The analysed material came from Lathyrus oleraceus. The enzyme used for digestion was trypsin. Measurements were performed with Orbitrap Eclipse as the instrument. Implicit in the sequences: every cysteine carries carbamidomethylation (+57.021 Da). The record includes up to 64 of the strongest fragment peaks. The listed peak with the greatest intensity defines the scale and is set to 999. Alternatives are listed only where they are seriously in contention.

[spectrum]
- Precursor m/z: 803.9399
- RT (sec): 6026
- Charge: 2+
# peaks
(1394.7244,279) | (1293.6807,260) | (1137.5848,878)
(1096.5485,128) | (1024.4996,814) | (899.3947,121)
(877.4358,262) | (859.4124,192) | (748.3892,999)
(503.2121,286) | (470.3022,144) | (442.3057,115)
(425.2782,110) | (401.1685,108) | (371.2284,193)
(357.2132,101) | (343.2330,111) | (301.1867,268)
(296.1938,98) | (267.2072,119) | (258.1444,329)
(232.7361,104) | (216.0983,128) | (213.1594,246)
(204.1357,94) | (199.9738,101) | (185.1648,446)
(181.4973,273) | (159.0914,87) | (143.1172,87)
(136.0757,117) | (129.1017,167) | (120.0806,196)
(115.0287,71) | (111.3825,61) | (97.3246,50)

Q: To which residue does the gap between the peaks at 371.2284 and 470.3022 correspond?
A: The step is 99.0738; valine (V) has residue mass 99.0684 and matches it.

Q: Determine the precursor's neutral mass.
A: Take the m/z, subtract 1.00728, multiply what remains by 2, and you get 1605.865 Da.

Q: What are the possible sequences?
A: VLTGVLFEPFEEVK
Conf.: 99%

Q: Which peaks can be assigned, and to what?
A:
- 748.3892: y6
- 877.4358: y7
- 1024.4996: y8
- 1137.5848: y9
- 1293.6807: y11
- 1394.7244: y12
- 213.1594: b2
- 371.2284: b4
- 470.3022: b5
- 129.1017: y1-H2O
- 357.2132: y3-H2O
- 859.4124: y7-H2O
- 296.1938: b3-H2O
- 185.1648: a2
- 343.2330: a4
- 442.3057: a5
- 258.1444: int TGV
- 503.2121: int EPFE
- 120.0806: F immonium

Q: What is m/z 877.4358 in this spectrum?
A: m/z 877.4358: y7, the last 7 residues (EPFEEVK), charge 1+.